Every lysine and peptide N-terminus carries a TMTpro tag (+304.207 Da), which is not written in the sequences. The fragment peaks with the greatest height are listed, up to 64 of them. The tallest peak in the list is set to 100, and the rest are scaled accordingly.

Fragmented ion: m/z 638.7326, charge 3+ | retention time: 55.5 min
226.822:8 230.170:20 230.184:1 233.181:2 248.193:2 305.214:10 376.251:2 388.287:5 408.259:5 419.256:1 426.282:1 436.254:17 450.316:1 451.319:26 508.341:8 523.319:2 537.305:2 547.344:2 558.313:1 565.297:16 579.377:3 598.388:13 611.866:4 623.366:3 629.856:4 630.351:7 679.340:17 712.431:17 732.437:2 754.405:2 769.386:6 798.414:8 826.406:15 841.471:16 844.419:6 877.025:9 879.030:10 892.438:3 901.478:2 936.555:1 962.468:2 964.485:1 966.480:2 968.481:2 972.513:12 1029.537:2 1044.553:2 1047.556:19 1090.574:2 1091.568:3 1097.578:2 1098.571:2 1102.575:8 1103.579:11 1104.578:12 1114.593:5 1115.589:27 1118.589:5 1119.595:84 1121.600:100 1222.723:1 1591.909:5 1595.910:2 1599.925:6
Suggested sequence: NKLEEIQK - 85% or IEKNEIQK - 5%
Another sequence also explains some of the peaks.
PTMs: only the fixed ones; Calculated mass: 1913.1767 Da; Matched intensity: 8%; Organism: Bdellovibrio bacteriovorus; Residues whose order the peaks leave open: L3-E4
Fragment assignments, taking the likeliest candidate:
| m/z | ion |
|---|---|
| 305.214 | whole tag |
| 419.256 | b1 |
| 426.282 | b2++ |
| 451.319 | y1 |
| 547.344 | b4++ |
| 579.377 | y2 |
| 611.866 | b5++ |
| 732.437 | b7++ |
| 1222.723 | b5 |

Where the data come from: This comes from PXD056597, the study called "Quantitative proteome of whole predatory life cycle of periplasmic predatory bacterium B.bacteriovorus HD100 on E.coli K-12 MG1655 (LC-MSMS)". Sample from Bdellovibrio bacteriovorus HD100. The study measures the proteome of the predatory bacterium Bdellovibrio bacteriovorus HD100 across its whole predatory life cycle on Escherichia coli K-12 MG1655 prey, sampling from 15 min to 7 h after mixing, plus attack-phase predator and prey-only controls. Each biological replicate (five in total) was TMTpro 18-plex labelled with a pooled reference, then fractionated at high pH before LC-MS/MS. Sample conditions: strain: HD100 and K-12 MG1655; material: cell pellet; genotype: wild type; medium: Ca/HEPES buffer. Enzyme used for proteolysis: trypsin. Acquisition was done on Orbitrap Fusion Lumos.